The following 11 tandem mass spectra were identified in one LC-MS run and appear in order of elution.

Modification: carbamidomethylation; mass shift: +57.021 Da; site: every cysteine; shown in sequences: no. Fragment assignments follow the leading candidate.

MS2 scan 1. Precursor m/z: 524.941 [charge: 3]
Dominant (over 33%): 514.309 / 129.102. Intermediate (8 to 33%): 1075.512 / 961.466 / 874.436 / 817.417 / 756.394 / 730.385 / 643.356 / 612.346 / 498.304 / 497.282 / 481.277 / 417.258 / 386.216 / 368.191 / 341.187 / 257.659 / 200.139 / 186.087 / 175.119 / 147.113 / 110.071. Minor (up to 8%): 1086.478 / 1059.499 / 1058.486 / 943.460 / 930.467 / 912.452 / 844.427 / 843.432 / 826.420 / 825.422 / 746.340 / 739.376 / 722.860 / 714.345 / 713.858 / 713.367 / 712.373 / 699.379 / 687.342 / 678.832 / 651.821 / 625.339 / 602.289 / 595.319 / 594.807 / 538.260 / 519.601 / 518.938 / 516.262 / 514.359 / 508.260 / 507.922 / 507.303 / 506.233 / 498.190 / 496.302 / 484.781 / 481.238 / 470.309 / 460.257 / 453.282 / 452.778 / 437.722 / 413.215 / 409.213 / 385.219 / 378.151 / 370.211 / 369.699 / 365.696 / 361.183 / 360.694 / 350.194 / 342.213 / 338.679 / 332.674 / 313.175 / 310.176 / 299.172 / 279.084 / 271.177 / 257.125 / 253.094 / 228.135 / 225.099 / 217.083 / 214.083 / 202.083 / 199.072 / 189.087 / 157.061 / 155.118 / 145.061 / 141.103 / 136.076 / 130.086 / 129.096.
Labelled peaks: 514.31 [y4+], 129.10 [y1-H2O+], 730.39 [y6+], 257.66 [y4++], 498.30 [b5+], 874.44 [y8+], 817.42 [y7+], 341.19 [b7-H2O++], 643.36 [y5+], 961.47 [y9+], 368.19 [b4-NH3+], 1075.51 [y10+], 481.28 [b5-NH3+], 186.09 [AN internal], 417.26 [y3+], 612.35 [b6+], 497.28 [y4-NH3+], 200.14 [b2+], 147.11 [y1+], 756.39 [b8+], 687.34 [y13++], 385.22 [b4+], 313.18 [y5-H2O++], 257.13 [AAN internal], 130.09 [y1-NH3+], 722.86 [y14++], 271.18 [b3+], 912.45 [b10-H2O+], 595.32 [b6-NH3+], 678.83 [y13-NH3++], 365.70 [y6++], 217.08 [SE internal], 299.17 [ANI internal], 189.09 [SE-CO internal], 470.31 [a5+], 930.47 [b10+], 481.24 [y9++], 712.37 [y6-H2O+], 699.38 [b7+], 228.14 [NI internal], 199.07 [SE-H2O internal], 350.19 [b7++], 826.42 [b9-H2O+ M+1], 825.42 [b9-H2O+], 713.86 [b14++], 409.21 [y7++], 413.22 [b9-H2O++], 843.43 [b9+], 369.70 [b8-H2O++], 1059.50 [b11+], 943.46 [y9-H2O+], 594.81 [y11++], 739.38 [b8-NH3+], 538.26 [y10++], 651.82 [y12++], 145.06 [SG internal], 625.34 [y5-H2O+], 518.94 [parent-H2O+++], 714.35 [y14-NH3++], 1058.49 [y10-NH3+], 370.21 [AANI internal], 496.30 [y4-H2O+], 437.72 [y8++], 202.08 [NS internal]
Sequence: KAANINSGSSEPNRK (99%)
Modified residues: none | Bonds covered: 13 of 14 | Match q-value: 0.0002

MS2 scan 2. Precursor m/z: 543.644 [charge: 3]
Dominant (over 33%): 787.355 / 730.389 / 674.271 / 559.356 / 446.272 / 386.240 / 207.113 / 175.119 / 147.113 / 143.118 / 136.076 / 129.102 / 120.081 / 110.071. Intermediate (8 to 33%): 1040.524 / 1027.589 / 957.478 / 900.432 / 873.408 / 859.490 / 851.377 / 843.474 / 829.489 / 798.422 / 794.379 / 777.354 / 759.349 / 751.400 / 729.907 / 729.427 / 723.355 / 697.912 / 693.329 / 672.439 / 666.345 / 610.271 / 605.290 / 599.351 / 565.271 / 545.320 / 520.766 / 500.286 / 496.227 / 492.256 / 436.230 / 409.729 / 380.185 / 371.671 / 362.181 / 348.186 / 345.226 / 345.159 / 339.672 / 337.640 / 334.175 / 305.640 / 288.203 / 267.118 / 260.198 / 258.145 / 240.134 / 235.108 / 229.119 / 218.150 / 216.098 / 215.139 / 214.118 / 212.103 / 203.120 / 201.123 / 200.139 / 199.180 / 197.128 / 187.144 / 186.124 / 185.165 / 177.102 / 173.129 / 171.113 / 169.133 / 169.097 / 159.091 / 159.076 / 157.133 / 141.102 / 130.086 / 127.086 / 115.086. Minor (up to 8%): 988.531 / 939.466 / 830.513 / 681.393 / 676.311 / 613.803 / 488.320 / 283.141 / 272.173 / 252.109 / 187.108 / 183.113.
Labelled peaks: 143.12 [a2+], 559.36 [y5+], 175.12 [y1+], 446.27 [y4+], 171.11 [b2+], 957.48 [b9+], 229.12 [b4-NH3++], 697.91 [y13-CH4SO++], 672.44 [y6+], 729.91 [y13++], 345.23 [y3+], 830.51 [y8+], 939.47 [b9-H2O+]
Sequence: AVM(ox)RPVEGTILTVAR (99%)
Modified residues: oxidation on M3 | Bonds covered: 7 of 14 | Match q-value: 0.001

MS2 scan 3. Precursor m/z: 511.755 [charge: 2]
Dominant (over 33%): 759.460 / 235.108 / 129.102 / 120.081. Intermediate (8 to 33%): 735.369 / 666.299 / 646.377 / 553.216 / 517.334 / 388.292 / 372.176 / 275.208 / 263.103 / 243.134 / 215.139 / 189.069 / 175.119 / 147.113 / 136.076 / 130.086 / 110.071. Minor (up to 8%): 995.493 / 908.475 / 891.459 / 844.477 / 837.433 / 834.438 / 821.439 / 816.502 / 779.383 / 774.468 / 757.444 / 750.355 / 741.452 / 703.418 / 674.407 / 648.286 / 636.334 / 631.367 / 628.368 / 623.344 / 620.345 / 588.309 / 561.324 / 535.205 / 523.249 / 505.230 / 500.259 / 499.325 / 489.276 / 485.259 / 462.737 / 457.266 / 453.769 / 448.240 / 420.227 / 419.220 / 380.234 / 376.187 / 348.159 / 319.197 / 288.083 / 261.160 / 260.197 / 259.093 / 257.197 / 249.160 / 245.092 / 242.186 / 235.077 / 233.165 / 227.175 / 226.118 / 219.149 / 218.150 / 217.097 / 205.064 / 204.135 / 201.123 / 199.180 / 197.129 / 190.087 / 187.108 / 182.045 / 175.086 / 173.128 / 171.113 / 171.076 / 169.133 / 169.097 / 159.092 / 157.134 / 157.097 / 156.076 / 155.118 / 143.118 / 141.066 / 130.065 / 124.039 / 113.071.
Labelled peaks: 129.10 [y1-H2O+], 147.11 [y1+], 130.09 [y1-NH3+], 735.37 [y6+], 189.07 [b2+], 891.46 [y8+], 242.19 [y2-H2O+], 420.23 [y3+], 620.35 [y5+], 834.44 [y7+], 260.20 [y2+]
Sequence: MGVDSICIK (90%)
Modified residues: only the fixed ones | Bonds covered: 7 of 8 | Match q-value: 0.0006
Likely interfering peptide: DFLEEIKK [z=2] - 263.10 [b2+], 275.21 [y2+], 376.19 [b3+], 388.29 [y3+], 505.23 [b4+], 517.33 [y4+], 646.38 [y5+], 759.46 [y6+]

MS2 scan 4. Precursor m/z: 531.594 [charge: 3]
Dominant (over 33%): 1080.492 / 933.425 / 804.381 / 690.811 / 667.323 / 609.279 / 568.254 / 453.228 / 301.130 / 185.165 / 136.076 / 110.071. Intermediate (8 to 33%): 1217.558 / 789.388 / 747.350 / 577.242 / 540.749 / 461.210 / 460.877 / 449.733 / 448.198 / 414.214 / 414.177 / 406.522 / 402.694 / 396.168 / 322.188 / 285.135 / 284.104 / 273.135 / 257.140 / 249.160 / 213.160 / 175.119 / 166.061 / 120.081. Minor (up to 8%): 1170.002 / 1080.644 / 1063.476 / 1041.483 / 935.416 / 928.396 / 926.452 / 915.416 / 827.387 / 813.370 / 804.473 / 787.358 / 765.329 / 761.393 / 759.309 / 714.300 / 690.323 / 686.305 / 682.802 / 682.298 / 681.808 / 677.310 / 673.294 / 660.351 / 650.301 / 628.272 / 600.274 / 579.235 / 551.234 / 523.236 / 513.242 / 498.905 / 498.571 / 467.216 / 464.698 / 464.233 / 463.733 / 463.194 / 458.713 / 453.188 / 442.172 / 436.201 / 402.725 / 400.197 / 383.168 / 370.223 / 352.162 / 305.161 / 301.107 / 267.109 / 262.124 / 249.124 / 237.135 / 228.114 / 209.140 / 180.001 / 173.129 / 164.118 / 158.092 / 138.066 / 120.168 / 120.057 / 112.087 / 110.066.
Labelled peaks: 1080.49 [y8+], 110.07 [Imm-H], 185.17 [a2+], 609.28 [y9++], 301.13 [YH internal], 568.25 [y4+], 933.43 [y7+], 453.23 [y3+], 804.38 [y6+], 667.32 [y5+], 136.08 [Imm-Y], 690.81 [y10++], 402.69 [y6++], 273.14 [YH-CO internal], 285.14 [HF internal], 213.16 [b2+], 448.20 [YHF internal], 540.75 [y8++], 406.52 [y9+++], 175.12 [y1+], 257.14 [HF-CO internal], 414.21 [LYH internal], 414.18 [HFE internal], 120.08 [Imm-F], 747.35 [y11++], 396.17 [HFE-H2O internal], 461.21 [y10+++ M+1], 460.88 [y10+++], 789.39 [b6+], 577.24 [YHFE internal], 322.19 [y2+], 1217.56 [y9+], 305.16 [y2-NH3+], 551.23 [y4-NH3+], 600.27 [y9-H2O++], 498.91 [y11+++ M+1], 498.57 [y11+++], 926.45 [b7+], 209.14 [HV-CO internal], 237.14 [HV internal], 682.80 [y10-NH3++ M+1], 915.42 [y7-H2O+], 112.09 [Imm-R-NH3], 660.35 [b5+], 682.30 [y10-NH3++], 467.22 [y7++], 513.24 [FEHV internal], 436.20 [y3-NH3+], 158.09 [y1-NH3+], 267.11 [EH internal], 464.23 [b7++ M+1], 761.39 [a6+], 650.30 [y5-NH3+], 352.16 [HVD internal], 787.36 [y6-NH3+], 463.73 [b7++], 681.81 [y10-H2O++]
Sequence: VLYHFEHVDMFR (99%)
Modified residues: none | Bonds covered: 11 of 11 | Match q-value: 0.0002

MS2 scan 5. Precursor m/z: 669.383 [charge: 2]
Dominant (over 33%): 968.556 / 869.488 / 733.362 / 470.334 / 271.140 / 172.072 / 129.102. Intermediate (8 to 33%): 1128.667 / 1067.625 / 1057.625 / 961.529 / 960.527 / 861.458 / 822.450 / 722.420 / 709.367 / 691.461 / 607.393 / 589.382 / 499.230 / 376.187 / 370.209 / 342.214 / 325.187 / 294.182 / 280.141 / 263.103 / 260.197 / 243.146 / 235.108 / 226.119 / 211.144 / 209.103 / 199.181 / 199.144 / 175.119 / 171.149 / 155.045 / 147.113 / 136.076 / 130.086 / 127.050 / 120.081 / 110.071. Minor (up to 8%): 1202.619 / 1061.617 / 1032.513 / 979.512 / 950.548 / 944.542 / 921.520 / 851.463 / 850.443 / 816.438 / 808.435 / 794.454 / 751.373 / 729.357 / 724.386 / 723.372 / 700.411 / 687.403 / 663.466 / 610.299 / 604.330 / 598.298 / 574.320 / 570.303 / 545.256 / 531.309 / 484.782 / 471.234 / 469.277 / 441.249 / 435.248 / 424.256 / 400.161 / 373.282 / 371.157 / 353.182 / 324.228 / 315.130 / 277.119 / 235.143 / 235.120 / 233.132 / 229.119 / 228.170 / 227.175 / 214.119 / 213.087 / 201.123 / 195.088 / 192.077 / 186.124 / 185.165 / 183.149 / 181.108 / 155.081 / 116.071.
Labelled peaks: 172.07 [b2+], 271.14 [b3+], 968.56 [y8+], 470.33 [y4+], 129.10 [y1-H2O+], 869.49 [y7+], 1067.63 [y9+], 120.08 [Imm-F], 110.07 [Imm-H], 607.39 [y5+], 147.11 [y1+], 263.10 [FD internal], 370.21 [b4+], 243.15 [a3+], 171.15 [VV-CO internal], 155.05 [b2-NH3+], 235.11 [FD-CO internal], 260.20 [y2+], 130.09 [y1-NH3+], 722.42 [y6+], 199.18 [LI-CO internal], 199.14 [VV internal], 499.23 [VFDH internal], 211.14 [PL internal], 342.21 [a4+], 400.16 [FDH internal], 186.12 [NV-CO internal], 183.15 [PL-CO internal], 353.18 [b4-NH3+], 324.23 [PLI internal], 373.28 [y3+], 469.28 [b5+], 950.55 [y8-H2O+], 484.78 [y8++], 227.18 [LI internal], 235.12 [HP internal], 214.12 [NV internal], 435.25 [y7++]
Sequence: GNVVVFDHPLIK (99%)
Modified residues: none | Bonds covered: 10 of 11 | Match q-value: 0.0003

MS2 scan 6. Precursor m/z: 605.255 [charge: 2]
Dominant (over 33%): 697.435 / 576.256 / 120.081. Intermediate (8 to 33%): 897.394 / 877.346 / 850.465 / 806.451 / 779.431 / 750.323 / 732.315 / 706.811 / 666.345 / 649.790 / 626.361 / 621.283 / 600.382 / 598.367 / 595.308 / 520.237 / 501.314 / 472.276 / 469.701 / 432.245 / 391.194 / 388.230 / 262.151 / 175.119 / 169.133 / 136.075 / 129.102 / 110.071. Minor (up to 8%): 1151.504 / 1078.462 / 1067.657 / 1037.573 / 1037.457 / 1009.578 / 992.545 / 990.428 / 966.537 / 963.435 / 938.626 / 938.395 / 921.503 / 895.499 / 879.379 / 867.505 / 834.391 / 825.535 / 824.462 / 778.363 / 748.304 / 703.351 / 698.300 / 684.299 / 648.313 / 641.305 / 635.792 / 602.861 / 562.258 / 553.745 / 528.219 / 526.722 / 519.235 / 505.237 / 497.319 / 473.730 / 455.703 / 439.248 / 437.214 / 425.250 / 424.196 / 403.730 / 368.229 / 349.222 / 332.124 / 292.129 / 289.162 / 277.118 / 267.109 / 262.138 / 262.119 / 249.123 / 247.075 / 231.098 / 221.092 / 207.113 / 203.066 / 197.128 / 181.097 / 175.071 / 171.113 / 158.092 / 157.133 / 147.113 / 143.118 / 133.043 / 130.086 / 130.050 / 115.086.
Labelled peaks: 175.12 [y1+], 158.09 [y1-NH3+], 1078.46 [y8+], 963.44 [y7+], 703.35 [y5+], 834.39 [y6+], 247.08 [b2+]
Sequence: MDEMNDLWR (90%)
Modified residues: none | Bonds covered: 5 of 8 | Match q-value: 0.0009
Likely interfering peptide: RIINEPTAAALAYGLDK [z=3] - 147.11 [y1+], 262.14 [y2+], 432.25 [y4+], 497.32 [b4+], 595.31 [y5+], 626.36 [b5+], 666.35 [y6+], 779.43 [y7+], 824.46 [b7+], 850.47 [y8+], 895.50 [b8+], 921.50 [y9+], 966.54 [b9+], 992.55 [y10+], 1037.57 [b10+]

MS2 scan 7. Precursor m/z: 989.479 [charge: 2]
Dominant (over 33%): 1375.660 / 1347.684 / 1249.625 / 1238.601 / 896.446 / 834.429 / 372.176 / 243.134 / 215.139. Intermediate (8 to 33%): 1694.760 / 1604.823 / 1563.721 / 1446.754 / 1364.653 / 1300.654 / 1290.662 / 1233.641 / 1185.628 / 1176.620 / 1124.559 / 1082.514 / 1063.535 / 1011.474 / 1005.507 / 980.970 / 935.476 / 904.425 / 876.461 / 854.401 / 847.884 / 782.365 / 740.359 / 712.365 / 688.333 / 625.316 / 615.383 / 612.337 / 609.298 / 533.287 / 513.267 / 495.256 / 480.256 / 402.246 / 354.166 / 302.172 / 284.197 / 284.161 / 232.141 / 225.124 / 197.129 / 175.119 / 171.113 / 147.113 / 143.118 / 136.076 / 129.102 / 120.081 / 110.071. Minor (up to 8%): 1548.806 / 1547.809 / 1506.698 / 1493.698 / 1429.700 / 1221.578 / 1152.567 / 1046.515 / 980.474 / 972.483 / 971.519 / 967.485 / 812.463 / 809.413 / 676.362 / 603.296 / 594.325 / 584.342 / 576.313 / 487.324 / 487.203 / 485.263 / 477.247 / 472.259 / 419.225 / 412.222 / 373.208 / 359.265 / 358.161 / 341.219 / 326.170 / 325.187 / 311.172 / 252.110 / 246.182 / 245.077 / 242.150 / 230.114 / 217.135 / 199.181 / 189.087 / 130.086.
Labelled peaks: 1238.60 [y11+], 896.45 [y8+], 1375.66 [y12+], 688.33 [y12++], 1011.47 [y9+], 1124.56 [y10+], 284.20 [b3+], 110.07 [Imm-H], 1563.72 [y14+], 175.12 [y1+], 904.43 [y16++], 847.88 [y15++], 480.26 [y4+], 171.11 [b2+], 980.97 [parent-NH3++], 143.12 [a2+], 782.37 [y14++], 740.36 [b7+], 120.08 [Imm-F], 712.37 [a7+], 854.40 [b8+], 609.30 [y5+], 1694.76 [y15+], 1082.51 [b10+], 980.47 [parent-H2O++], 967.49 [b9+], 809.41 [y7+], 1506.70 [y13+], 603.30 [b6+], 472.26 [b5+], 1221.58 [y11-NH3+]
Sequence: GILMGMHNLDSSIESFAR (99%)
Modified residues: none | Bonds covered: 13 of 17 | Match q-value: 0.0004

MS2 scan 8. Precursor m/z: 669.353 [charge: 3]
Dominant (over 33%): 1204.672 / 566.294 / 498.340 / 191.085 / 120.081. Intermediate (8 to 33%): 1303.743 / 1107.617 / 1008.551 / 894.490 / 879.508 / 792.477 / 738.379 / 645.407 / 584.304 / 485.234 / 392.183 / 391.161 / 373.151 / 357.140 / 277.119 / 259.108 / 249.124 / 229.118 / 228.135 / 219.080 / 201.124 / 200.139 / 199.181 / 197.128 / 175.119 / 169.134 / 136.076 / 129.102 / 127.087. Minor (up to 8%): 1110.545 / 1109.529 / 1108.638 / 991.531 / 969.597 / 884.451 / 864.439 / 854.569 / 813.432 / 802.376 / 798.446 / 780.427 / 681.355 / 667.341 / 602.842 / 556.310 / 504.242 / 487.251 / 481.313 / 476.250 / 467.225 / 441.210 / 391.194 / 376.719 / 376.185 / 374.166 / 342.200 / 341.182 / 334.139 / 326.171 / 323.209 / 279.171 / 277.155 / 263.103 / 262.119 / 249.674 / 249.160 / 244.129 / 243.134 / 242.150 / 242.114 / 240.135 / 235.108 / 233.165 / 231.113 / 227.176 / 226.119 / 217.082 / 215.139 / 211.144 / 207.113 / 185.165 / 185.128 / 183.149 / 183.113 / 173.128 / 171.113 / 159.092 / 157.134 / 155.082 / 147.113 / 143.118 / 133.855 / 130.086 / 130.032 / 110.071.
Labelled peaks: 1204.67 [y10+], 191.09 [a2+], 120.08 [Imm-F], 498.34 [y4+], 373.15 [b4+], 1008.55 [y8+], 219.08 [b2+], 879.51 [y7+], 485.23 [PGSDK internal], 584.30 [PGSDKV internal], 645.41 [y5+], 357.14 [PGSD internal], 175.12 [y1+], 169.13 [VP-CO internal], 201.12 [VE-CO internal], 894.49 [y16++], 792.48 [y6+], 197.13 [VP internal], 1303.74 [y11+], 1107.62 [y9+], 229.12 [VE internal], 738.38 [b8-CH4SO+], 199.18 [LL-CO internal], 326.17 [PVE internal], 183.15 [PL-CO internal], 155.08 [b2-CH4SO+], 211.14 [PL internal], 802.38 [b8+], 1109.53 [b11-H2O+], 249.67 [y4++], 481.31 [y4-NH3+], 602.84 [y10++], 235.11 [SF internal], 244.13 [DK internal], 242.11 [PGS internal], 227.18 [LL internal], 323.21 [y5++], 441.21 [b9-H2O++], 226.12 [APG internal], 207.11 [SF-CO internal], 991.53 [y8-NH3+], 217.08 [ES internal]
Sequence: M(ox)APGSDKVPVESFFPLLR (99%)
Modified residues: oxidation on M1 | Bonds covered: 11 of 17 | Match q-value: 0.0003

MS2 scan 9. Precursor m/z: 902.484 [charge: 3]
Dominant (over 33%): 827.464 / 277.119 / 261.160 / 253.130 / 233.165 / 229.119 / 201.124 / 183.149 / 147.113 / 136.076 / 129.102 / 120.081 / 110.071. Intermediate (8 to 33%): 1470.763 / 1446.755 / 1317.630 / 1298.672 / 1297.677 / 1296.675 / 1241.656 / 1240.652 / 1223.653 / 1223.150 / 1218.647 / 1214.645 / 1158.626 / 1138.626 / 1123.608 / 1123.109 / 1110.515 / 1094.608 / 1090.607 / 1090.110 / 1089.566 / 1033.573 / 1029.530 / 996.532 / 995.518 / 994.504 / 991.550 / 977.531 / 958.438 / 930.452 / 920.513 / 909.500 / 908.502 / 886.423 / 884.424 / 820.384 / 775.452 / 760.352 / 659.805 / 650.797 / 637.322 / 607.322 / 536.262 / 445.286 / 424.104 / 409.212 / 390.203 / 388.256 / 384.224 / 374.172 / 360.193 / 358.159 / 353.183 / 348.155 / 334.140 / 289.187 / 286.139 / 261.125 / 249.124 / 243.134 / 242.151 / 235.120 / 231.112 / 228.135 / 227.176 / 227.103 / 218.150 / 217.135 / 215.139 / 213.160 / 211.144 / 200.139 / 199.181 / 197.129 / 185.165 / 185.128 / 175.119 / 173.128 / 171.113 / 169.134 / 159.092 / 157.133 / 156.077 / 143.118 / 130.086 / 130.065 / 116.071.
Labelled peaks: 120.08 [Imm-F], 233.17 [a2+], 261.16 [b2+], 253.13 [y2+], 110.07 [Imm-H], 827.46 [b8+], 1470.76 [y14+], 536.26 [y4+], 390.20 [b3+], 1123.61 [y22++ M+1], 1223.65 [y24++ M+1], 1094.61 [y21++], 1158.63 [y23++], 1123.11 [y22++], 996.53 [y19++], 1089.57 [y9+], 1223.15 [y24++], 235.12 [y2-H2O+], 348.16 [FEA internal], 228.14 [GAV internal], 159.09 [Imm-W], 1446.76 [b15+], 1296.68 [y25++], 156.08 [y1+], 820.38 [y6+]
Sequence: IFEAGPVIATHVGPGAVGLVFHPWPH (99%)
Modified residues: none | Bonds covered: 14 of 25 | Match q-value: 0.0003

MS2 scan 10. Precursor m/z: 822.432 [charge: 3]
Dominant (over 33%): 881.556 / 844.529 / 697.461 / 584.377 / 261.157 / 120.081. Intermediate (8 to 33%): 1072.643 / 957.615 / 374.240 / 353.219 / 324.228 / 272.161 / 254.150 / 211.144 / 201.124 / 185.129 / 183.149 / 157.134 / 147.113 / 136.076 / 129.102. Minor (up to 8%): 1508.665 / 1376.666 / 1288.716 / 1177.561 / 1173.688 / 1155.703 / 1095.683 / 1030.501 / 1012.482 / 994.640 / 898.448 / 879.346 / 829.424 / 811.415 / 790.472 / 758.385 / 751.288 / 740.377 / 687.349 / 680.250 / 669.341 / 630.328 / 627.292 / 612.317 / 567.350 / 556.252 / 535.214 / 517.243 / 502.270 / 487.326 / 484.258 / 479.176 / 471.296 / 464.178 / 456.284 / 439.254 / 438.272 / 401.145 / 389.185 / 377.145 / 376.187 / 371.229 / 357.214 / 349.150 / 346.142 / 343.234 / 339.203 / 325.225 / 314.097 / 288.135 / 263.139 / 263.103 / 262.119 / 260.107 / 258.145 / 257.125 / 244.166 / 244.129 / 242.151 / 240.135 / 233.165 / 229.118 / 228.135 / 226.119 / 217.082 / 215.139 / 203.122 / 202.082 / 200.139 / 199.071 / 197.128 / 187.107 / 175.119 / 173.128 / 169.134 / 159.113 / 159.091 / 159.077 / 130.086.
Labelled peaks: 584.38 [y5+], 120.08 [Imm-F], 261.16 [y2+], 844.53 [y7+], 697.46 [y6+], 374.24 [y3+], 211.14 [LP internal], 129.10 [y1-H2O+], 183.15 [LP-CO internal], 254.15 [b3-H2O+], 185.13 [b2+], 324.23 [LPI internal], 147.11 [y1+], 353.22 [b4-H2O+], 272.16 [b3+], 157.13 [a2+], 201.12 [DL-CO internal], 957.62 [y8+], 1072.64 [y9+], 438.27 [PIIN internal], 758.39 [b8+], 471.30 [LFLP internal], 260.11 [MQ internal], 1173.69 [y10+], 740.38 [b8-H2O+], 829.42 [b9+], 217.08 [DT internal], 202.08 [SN internal], 567.35 [y5-NH3+], 229.12 [DL internal], 1288.72 [y11+], 228.14 [IN internal], 240.14 [ASV-H2O internal], 630.33 [b6+], 263.10 [FD internal], 376.19 [DLF internal], 130.09 [y1-NH3+], 389.19 [ASVM internal], 244.13 [y2-NH3+], 262.12 [NF internal], 199.07 [DT-H2O internal], 343.23 [a4+], 1508.67 [b15+], 1030.50 [b11+], 371.23 [b4+], 349.15 [SNF internal], 687.35 [b7+], 464.18 [SNFD internal], 502.27 [b5+], 612.32 [b6-H2O+], 487.33 [y4+], 479.18 [FDTD internal], 200.14 [IN-CO internal], 1177.56 [b12+], 811.42 [b9-H2O+], 244.17 [y4++], 258.15 [ASV internal], 898.45 [b10-H2O+], 357.21 [y3-NH3+], 159.11 [SV-CO internal], 1012.48 [b11-H2O+], 484.26 [b5-H2O+], 669.34 [b7-H2O+], 187.11 [SV internal], 159.08 [AS internal], 377.15 [NFD internal], 257.13 [QGA internal]
Sequence: IASVMQGAASNFDTDLFLPIINK (99%)
Modified residues: none | Bonds covered: 20 of 22 | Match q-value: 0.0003

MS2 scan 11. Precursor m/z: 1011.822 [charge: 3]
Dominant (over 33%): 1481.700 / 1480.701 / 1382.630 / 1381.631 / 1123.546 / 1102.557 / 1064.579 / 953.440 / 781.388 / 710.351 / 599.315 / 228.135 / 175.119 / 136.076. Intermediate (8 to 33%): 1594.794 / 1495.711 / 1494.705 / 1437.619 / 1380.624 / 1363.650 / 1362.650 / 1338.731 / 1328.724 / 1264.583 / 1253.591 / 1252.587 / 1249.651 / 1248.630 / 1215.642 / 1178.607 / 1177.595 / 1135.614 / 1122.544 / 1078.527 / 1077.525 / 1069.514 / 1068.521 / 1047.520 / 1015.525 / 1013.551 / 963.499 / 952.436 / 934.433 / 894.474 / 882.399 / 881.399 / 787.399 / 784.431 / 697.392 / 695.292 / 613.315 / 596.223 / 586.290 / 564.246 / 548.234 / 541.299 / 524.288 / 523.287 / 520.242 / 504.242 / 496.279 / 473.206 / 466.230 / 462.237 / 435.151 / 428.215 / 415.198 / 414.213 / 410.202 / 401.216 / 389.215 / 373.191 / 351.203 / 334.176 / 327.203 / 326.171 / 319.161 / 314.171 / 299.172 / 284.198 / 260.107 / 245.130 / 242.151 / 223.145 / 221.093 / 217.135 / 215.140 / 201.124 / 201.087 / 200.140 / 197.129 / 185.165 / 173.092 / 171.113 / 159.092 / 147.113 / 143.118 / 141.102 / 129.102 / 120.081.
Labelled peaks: 710.35 [y6+], 781.39 [y7+], 1064.58 [y10+], 136.08 [Imm-Y], 1363.65 [b12+], 120.08 [Imm-F], 1135.61 [y11+], 894.47 [y8+], 466.23 [y4+], 462.24 [b4+], 129.10 [y1-H2O+], 473.21 [PDIM(ox) internal], 299.17 [GIQ internal], 334.18 [b3+], 147.11 [y1+], 319.16 [y3+], 934.43 [b8+], 787.40 [b7+], 586.29 [PDIM(ox)I internal], 242.15 [AGL internal], 564.25 [PFFGD internal], 221.09 [b2+], 1047.52 [b9+], 326.17 [PDI internal], 284.20 [GLI internal], 1264.58 [b11+]
Sequence: YGIQPDIM(ox)IGCVGGGSNYAGLIAPFFGDK (99%)
Modified residues: oxidation on M8 | Bonds covered: 16 of 28 | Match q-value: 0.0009
Likely interfering peptide: EALNIVEEGIATFEDVDR [z=2] - 175.12 [y1+], 201.09 [b2+], 314.17 [b3+], 389.22 [y3+], 428.22 [b4+], 504.24 [y4+], 541.30 [b5+], 881.40 [y7+], 952.44 [y8+], 1122.54 [y10+], 1380.62 [y12+]

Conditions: Digestion was done with trypsin. The instrument in this experiment was Orbitrap Exploris 480; ions were fragmented by HCD.